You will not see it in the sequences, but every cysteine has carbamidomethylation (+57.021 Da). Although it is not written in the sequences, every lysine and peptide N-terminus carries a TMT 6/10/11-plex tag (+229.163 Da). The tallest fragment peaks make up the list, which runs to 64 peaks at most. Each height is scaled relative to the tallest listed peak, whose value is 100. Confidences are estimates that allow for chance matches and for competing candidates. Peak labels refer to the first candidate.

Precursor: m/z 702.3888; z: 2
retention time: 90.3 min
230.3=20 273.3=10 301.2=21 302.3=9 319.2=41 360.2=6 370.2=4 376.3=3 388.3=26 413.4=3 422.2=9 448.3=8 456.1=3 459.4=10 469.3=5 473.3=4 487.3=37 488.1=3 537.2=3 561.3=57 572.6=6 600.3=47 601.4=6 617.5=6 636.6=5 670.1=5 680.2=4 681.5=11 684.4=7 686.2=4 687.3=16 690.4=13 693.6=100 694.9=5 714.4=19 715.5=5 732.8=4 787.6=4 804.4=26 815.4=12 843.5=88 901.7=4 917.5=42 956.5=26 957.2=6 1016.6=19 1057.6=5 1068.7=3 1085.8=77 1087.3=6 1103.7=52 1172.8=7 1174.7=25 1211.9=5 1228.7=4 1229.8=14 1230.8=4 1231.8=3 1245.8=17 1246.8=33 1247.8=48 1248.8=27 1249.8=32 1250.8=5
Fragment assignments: y3 +SGR (319.2), y4 +E (448.3), y5 +L (561.3), y6 +E (690.4), y7 +N (804.4), y8 +I (917.5), y9 +V (1016.6), y10 +S (1103.7), b1 +A (301.2), b2 +S (388.3), b3 +V (487.3), b4 +I (600.3), b5 +N (714.4), b6 +E (843.5), b7 +L (956.5), b8 +E (1085.8), b9 +S (1172.8), b10 +G (1229.8), b2-H2O (370.2), b3-H2O (469.3), b8-NH3 (1068.7), a1 (273.3), a2 (360.2), a3 (459.4), a4 (572.6), a8 (1057.6), parent-H2O^2 (693.6), b3+i (488.1), b4+i (601.4), b5+i (715.5), b10+i (1230.8)
First choice: ASVINELESGR
Match probability: 99%
Also possible: none
Molecular formula: C56[13C]4H103N16[15N]O21; Explained intensity: 69%; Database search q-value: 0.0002; Protein's organism: Paratrimastix pyriformis; Order not fixed by the main ion series: none

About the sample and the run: The sample was sourced from Paratrimastix pyriformis. The peptides come from proteins digested with trypsin. Fragmentation was carried out by CID, with Orbitrap Fusion as the instrument. Fragment masses are of low resolution, good to about 0.5 m/z.